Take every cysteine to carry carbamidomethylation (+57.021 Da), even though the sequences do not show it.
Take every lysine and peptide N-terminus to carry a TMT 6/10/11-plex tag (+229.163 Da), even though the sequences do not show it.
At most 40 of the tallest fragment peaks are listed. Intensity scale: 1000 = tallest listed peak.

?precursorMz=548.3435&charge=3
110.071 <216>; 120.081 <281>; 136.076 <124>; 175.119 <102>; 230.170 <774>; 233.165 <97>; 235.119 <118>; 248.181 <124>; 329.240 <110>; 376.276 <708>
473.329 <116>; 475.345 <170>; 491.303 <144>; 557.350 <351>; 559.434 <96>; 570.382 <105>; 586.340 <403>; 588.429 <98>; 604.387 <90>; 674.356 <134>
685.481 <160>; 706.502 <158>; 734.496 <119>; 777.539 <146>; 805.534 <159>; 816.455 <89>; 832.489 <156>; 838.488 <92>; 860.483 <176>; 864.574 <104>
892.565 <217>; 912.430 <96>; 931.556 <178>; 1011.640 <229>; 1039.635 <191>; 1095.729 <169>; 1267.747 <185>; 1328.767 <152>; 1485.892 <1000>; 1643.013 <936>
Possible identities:
- KFASFIDK (confidence 0.99)
PTMs: only the fixed ones; Elemental formula: C70[13C]12H130N13[15N]3O18; Precursor mass error: +1.5 ppm; Explained intensity: 51%; Measured neutral mass: 1642.009 Da; Order not shown by the fragments: K1-F2
Matched peaks: 120.08 (F immonium); 230.17 (cleaved tag); 376.28 (y1); 491.30 (y2); 559.43 (a1); 604.39 (y3); 706.50 (a2); 734.50 (b2); 777.54 (a3); 805.53 (b3); 838.49 (y5); 864.57 (a4); 892.57 (b4); 1011.64 (a5); 1039.64 (b5); 1267.75 (b7); 1643.01 (prec)

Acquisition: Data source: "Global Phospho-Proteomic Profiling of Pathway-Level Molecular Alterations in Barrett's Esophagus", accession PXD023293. This one is from Homo sapiens. Experimental condition: material: esophageal biopsy; multiplexed: Barrett's esophagus, paired adjacent normal and non-Barrett's control biopsies. Cleavage enzyme: trypsin. The peptides were measured on Q Exactive HF-X. Multiply charged fragments may be listed at their singly charged m/z, since the data were charge-deconvoluted.